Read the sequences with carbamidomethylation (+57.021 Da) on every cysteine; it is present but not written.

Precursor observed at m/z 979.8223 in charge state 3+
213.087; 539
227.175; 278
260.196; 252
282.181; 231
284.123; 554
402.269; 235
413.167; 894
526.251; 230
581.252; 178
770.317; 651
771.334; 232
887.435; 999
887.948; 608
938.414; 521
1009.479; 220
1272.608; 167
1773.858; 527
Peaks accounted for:
260.196  y2 +IK
402.269  y4 +AA
1773.858  y17
887.435  y17++
1009.479  y19++ +ED
227.175  b2 +LL
282.181  LPA internal
284.123  APD internal
413.167  PDAE internal
526.251  PDAEI internal
581.252  PAPDAE internal
Likeliest peptide: LLPAPDAEIEDPSFPERSDAAAQDAAIK
Estimated confidence: low
Neutral mass: 2936.445 Da

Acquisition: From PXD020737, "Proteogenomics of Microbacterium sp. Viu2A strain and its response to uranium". Sample source (organism): Microbacterium sp. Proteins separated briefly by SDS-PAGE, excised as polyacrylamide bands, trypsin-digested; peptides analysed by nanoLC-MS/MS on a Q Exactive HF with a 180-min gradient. Sample details: strain: Viu2A. Enzyme: trypsin. Data were collected on Q Exactive HF.